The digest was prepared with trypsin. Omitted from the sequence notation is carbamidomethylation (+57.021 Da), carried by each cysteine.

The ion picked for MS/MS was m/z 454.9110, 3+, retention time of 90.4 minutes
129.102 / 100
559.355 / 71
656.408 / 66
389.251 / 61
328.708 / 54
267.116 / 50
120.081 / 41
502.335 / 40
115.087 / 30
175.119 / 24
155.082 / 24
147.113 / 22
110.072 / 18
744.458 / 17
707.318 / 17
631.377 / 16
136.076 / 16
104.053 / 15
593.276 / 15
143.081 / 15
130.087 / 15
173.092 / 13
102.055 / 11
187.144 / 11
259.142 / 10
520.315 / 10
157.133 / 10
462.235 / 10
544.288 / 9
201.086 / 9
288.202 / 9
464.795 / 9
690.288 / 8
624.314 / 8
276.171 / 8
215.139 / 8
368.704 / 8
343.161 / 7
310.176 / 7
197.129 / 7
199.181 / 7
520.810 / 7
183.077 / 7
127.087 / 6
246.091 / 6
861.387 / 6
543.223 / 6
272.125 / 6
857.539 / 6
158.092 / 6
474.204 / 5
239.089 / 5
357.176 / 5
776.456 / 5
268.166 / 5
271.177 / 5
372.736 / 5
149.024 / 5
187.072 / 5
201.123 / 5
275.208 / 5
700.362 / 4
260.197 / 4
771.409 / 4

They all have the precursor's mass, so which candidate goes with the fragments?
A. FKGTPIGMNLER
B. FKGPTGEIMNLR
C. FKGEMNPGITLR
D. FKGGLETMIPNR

Option C. A count of matched b and y ions gives 3 for A, 4 for B, 12 for C and 3 for D.

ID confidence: confident, 98%
Ion assignments:
175.119 → y1
288.202 → y2
389.251 → y3
502.335 → y4
559.355 → y5
656.408 → y6
328.708 → y6(2+)
276.171 → b2
462.235 → b4
593.276 → b5
707.318 → b6
861.387 → b8
158.092 → y1-NH3
271.177 → y2-NH3
259.142 → b2-NH3
690.288 → b6-NH3
127.087 → int PG-CO
155.082 → int PG
187.072 → int GE
187.144 → int IT-CO
197.129 → int IT-H2O
215.139 → int IT
246.091 → int MN
268.166 → int PGI
102.055 → E immonium
104.053 → M immonium
120.081 → F immonium